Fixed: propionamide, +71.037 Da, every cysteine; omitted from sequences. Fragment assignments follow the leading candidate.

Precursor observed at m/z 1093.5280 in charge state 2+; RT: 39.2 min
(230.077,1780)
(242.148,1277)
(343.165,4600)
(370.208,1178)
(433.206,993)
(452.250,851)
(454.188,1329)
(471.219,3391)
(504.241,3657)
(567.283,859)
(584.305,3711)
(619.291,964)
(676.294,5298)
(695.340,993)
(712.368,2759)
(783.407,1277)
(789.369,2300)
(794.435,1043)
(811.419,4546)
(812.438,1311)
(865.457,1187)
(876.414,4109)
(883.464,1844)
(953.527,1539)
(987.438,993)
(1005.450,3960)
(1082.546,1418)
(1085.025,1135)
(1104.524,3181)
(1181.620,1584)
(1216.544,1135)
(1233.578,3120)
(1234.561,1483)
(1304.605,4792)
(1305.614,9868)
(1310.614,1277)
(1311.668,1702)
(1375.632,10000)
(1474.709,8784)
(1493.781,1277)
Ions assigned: {"433.206": "y3", "504.241": "y4", "676.294": "y6", "789.369": "y7", "876.414": "y8", "1005.450": "y9", "1104.524": "y10", "1233.578": "y11", "1304.605": "y12", "1375.632": "y13", "1474.709": "y14", "230.077": "b2", "343.165": "b3", "471.219": "b4", "584.305": "b5", "712.368": "b6", "811.419": "b7", "1082.546": "b10", "1181.620": "b11", "987.438": "y9-18", "1216.544": "y11-17", "454.188": "b4-17", "567.283": "b5-17", "695.340": "b6-17", "865.457": "b8-17", "1085.025": "precursor-17(2+)", "370.208": "int(QLQ)"}
Best hit: NDLQLQVAAEVESLGDAEER (very high)
PTMs: none
Elemental formula: C90H148N26O37
Calculated monoisotopic mass: 2185.0499 Da
Error: -3.9 ppm
Matched intensity: 76%
Bond coverage: 15 of 19
Observed mass: 2185.041 Da
Order not fixed by the main ion series: N1-D2, G15-D16, E18-R20

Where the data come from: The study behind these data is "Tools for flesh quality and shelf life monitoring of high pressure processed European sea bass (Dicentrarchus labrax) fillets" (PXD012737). The origin of the sample is Dicentrarchus labrax. Proteolysis: trypsin. Data were collected on TripleTOF 5600.